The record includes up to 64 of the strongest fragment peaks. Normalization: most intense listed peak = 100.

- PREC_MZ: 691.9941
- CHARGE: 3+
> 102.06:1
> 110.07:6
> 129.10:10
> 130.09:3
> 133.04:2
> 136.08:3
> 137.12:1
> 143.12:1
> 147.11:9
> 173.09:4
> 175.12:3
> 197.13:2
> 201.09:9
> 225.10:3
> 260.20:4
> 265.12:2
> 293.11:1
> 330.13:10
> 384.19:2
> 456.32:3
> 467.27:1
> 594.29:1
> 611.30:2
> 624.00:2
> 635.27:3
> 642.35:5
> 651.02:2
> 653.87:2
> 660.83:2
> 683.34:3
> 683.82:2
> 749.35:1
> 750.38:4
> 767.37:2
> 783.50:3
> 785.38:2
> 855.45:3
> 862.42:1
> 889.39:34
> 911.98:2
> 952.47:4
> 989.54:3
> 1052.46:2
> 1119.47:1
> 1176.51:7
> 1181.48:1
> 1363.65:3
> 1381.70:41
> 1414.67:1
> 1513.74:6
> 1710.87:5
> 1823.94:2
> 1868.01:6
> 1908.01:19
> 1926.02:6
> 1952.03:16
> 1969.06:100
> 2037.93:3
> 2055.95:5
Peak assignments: y1 at 147.11; y10 at 1119.47; y11 at 1176.51; b2 at 225.10; b6 at 611.30; b8 at 785.38; y1-H2O at 129.10; y1-NH3 at 130.09; b8-H2O at 767.37; b8-H2O 2+ at 384.19; immonium E at 102.06; immonium H at 110.07
Best match: HSLSSVSSIGSSSEHEQSTK, probability 90%
PTMs: none | Monoisotopic mass: 2072.9611 Da | Precursor error: -0.3 ppm | Explained intensity: 12% | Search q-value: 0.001 | Protein's organism: Gallus gallus | Observed mass: 2072.960 Da

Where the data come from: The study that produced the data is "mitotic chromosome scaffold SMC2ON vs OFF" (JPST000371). Taxon: Gallus gallus. Sample conditions: material: mitotic chromosome scaffold; silac mix: SMC2 on versus SMC2 off. Digestion protease: trypsin. Instrument for these spectra: LTQ Orbitrap Velos.